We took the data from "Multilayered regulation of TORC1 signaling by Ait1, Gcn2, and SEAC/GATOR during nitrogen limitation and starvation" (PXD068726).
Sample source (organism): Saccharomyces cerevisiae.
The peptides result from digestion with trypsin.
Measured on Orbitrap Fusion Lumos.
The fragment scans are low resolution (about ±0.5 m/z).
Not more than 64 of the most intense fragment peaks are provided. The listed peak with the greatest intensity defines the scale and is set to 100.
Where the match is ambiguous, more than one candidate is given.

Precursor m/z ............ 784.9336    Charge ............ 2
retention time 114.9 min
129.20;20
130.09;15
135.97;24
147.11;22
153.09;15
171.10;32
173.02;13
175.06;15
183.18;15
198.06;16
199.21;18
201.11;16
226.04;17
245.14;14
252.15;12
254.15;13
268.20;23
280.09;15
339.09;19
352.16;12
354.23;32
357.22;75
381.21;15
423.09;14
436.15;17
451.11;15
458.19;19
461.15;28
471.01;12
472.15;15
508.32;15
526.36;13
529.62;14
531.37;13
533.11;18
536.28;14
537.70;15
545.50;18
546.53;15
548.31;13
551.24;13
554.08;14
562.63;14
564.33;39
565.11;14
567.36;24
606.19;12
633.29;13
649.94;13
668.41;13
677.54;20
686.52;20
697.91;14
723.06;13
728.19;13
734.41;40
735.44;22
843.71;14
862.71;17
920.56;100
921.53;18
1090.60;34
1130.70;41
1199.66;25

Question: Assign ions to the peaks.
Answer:
  147.11 y1
  153.09 b2-H2O
  171.10 b2
  254.15 b3-H3PO4
  352.16 b3
  357.22 y3
  536.28 b5
  551.24 b6-H3PO4
  567.36 y5
  686.52 y13-H3PO4++
  920.56 y8
  921.53 y8 iso1
  1199.66 y11-H2O

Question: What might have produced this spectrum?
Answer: {"VAT(ph)PSIPQQPIPLK": 0.95}

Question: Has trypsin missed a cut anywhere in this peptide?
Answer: No site was missed.

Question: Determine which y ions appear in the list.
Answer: y1, y3, y5 and y8.